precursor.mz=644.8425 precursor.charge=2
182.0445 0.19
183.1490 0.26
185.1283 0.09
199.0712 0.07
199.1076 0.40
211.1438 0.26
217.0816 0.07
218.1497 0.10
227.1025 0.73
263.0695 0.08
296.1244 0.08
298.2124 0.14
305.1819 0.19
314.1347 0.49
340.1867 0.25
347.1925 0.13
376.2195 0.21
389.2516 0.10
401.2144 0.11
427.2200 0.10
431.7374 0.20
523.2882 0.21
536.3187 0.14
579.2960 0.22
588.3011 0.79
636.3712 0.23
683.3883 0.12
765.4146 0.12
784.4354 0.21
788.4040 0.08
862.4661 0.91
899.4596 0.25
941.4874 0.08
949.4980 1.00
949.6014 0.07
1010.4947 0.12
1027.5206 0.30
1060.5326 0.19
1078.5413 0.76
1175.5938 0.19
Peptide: LPESPELFASAK
Chance of being right: 0.99
Mods: none
Formula: C59H93N13O19
Calculated mass: 1287.6711 Da
Precursor mass error: -0.5 ppm
Bond coverage: 10 of 11
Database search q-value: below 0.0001
Protein's organism: Chlorobaculum tepidum
Measured neutral mass: 1287.670 Da
Residues whose order the peaks leave open: A11-K12
Fragment assignments:
218.1497: y(2)
305.1819: y(3)
376.2195: y(4)
523.2882: y(5)
636.3712: y(6)
765.4146: y(7)
862.4661: y(8)
431.7374: y(8)²⁺
949.4980: y(9)
1078.5413: y(10)
1175.5938: y(11)
588.3011: y(11)²⁺
211.1438: b(2)
340.1867: b(3)
427.2200: b(4)
1060.5326: y(10)-H2O
579.2960: y(11)-H2O²⁺
183.1490: a(2)
199.0712: int. ES-H2O
199.1076: int. PE-CO
217.0816: int. ES
227.1025: int. PE
296.1244: int. PES-H2O
314.1347: int. PES
Likely interfering peptide: DM[+15.9949]QDTFFITR [z=2] - b(2) 263.0695, y(3) 389.2516, y(4) 536.3187, y(5) 683.3883, y(6) 784.4354, y(7) 899.4596, y(8) 1027.5206

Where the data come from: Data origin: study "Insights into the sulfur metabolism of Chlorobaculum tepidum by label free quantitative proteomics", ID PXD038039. Sample from Chlorobaculum tepidum TLS. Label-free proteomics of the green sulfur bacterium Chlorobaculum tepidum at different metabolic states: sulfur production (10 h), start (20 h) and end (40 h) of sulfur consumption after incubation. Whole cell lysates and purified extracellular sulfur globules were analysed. The sample: material: whole cell lysate; time: 40 hours post incubation. Digestion enzyme: trypsin. The experiment used HCD for fragmentation.